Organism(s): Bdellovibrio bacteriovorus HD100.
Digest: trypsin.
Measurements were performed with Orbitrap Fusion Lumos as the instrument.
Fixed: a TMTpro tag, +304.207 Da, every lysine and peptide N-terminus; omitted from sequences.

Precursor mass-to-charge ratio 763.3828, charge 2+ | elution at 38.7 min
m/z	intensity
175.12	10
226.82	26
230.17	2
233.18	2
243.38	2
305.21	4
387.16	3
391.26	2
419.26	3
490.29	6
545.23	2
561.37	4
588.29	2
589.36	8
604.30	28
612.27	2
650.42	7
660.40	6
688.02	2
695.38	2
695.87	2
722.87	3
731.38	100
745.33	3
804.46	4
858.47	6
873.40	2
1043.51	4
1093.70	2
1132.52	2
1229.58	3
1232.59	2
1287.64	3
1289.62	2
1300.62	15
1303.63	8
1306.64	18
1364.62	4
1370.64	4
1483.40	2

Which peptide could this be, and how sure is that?
NAVAM(ox)DSLNDR (prob. 0.99)

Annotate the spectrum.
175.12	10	y1
226.82	26	none
230.17	2	none
233.18	2	none
243.38	2	none
305.21	4	tag ion
387.16	3	y3-NH3
391.26	2	a1
419.26	3	b1
490.29	6	b2
545.23	2	none
561.37	4	a3
588.29	2	none
589.36	8	b3
604.30	28	y5
612.27	2	none
650.42	7	none
660.40	6	b4
688.02	2	none
695.38	2	none
695.87	2	none
722.87	3	none
731.38	100	parent-CH4SO++
745.33	3	none
804.46	4	none
858.47	6	b6-CH4SO
873.40	2	y8-CH4SO
1043.51	4	y10-CH4SO
1093.70	2	none
1132.52	2	none
1229.58	3	none
1232.59	2	none
1287.64	3	b10-CH4SO
1289.62	2	none
1300.62	15	none
1303.63	8	none
1306.64	18	none
1364.62	4	none
1370.64	4	none
1483.40	2	none

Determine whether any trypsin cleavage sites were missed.
Zero missed sites.